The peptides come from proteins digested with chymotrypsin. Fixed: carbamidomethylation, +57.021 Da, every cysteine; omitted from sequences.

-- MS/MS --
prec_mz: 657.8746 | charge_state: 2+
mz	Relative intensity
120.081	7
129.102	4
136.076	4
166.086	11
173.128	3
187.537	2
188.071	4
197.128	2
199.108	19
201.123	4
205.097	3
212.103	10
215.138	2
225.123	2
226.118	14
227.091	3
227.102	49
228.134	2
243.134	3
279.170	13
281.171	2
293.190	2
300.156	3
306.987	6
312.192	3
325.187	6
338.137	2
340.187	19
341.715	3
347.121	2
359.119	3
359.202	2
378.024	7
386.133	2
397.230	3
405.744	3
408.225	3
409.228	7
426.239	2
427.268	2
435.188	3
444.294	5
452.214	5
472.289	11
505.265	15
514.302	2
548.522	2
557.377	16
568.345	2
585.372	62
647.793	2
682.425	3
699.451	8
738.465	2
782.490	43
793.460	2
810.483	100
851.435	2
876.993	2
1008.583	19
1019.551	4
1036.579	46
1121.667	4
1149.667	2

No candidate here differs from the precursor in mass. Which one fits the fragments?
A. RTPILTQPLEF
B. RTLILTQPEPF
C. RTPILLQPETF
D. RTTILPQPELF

The answer is D. Number of matched b and y ions: 7 for A, 2 for B, 2 for C and 13 for D.

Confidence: almost certain
Ion assignments: immonium F at 120.081 | y1 at 166.086 | internal TI-18 at 197.128 | internal PE-28 at 199.108 | internal TI at 215.138 | internal EL-18 at 225.123 | internal PQ at 226.118 | internal PE at 227.102 | internal EL at 243.134 | y2 at 279.170 | b5^2 at 293.190 | internal PEL at 340.187 | b6^2 at 341.715 | b3 at 359.202 | b7-17^2 at 397.230 | b7^2 at 405.744 | a4 at 444.294 | internal PQPE at 452.214 | b4 at 472.289 | y4 at 505.265 | a5 at 557.377 | b5-17 at 568.345 | b5 at 585.372 | b6 at 682.425 | a7 at 782.490 | b7-17 at 793.460 | b7 at 810.483 | a9 at 1008.583 | b9-17 at 1019.551 | b9 at 1036.579 | a10 at 1121.667 | b10 at 1149.667